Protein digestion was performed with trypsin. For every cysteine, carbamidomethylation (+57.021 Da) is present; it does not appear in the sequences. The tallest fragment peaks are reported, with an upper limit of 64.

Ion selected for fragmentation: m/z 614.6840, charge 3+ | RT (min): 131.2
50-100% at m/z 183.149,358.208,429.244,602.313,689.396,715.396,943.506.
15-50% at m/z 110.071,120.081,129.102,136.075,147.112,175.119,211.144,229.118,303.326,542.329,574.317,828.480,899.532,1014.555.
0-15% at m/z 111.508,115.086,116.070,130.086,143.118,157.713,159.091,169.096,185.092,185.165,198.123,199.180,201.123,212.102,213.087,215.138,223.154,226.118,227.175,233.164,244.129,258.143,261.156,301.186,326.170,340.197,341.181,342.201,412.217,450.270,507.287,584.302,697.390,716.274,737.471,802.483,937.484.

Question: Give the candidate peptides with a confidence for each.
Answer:
- KSESGIIIDPIFIAPNK [0.99]

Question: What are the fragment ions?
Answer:
147.112 → y1
261.156 → y2
358.208 → y3
429.244 → y4
542.329 → y5
689.396 → y6
802.483 → y7
899.532 → y8
450.270 → y8^2
1014.555 → y9
602.313 → b6
715.396 → b7
828.480 → b8
943.506 → b9
129.102 → y1-H2O
130.086 → y1-NH3
244.129 → y2-NH3
340.197 → y3-H2O
341.181 → y3-NH3
412.217 → y4-NH3
198.123 → b2-H2O
584.302 → b6-H2O
697.390 → b7-H2O
574.317 → a6
169.096 → internal-AP
183.149 → internal-PI-CO
185.092 → internal-DP-CO
199.180 → internal-II-CO
201.123 → internal-ID-CO
211.144 → internal-PI
212.102 → internal-PN
213.087 → internal-DP
227.175 → internal-II
229.118 → internal-ID
258.143 → internal-SGI
326.170 → internal-IDP
342.201 → internal-IID
120.081 → immonium F

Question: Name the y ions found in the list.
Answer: y1, y2, y3, y4, y5, y6, y7, y8 and y9.